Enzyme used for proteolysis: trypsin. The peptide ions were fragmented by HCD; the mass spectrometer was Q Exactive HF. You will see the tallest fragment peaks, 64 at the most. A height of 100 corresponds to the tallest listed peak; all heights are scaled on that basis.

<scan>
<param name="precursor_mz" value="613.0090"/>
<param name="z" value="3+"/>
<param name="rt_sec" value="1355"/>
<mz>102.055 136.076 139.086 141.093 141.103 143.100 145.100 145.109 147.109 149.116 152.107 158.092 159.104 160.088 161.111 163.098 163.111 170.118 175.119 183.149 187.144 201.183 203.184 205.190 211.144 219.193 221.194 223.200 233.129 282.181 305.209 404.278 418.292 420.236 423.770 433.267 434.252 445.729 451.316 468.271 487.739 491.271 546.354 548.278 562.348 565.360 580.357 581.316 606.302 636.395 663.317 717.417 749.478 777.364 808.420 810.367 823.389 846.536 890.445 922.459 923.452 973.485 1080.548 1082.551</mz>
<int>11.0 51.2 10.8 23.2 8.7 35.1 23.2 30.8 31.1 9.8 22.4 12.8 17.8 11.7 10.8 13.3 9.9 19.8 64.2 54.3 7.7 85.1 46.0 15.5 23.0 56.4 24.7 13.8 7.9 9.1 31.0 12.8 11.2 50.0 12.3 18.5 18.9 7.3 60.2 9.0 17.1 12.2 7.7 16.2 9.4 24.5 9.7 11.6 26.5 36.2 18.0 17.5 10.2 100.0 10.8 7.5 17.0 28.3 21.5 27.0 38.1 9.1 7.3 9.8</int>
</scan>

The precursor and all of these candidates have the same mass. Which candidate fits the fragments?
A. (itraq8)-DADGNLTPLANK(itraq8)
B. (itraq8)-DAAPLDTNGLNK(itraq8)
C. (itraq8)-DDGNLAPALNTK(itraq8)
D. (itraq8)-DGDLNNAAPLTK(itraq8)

A fits best. Matched ions (b and y): 12 for A, 4 for B, 3 for C and 2 for D.

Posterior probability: 99%
Fragment assignments: 282.181 is internal PLA, 305.209 is cleaved tag, 420.236 is b1, 423.770 is y5++, 451.316 is y1, 491.271 is b2, 565.360 is y2, 606.302 is b3, 636.395 is y3, 663.317 is b4, 749.478 is y4, 777.364 is b5, 846.536 is y5, 890.445 is b6, 973.485 is b7-H2O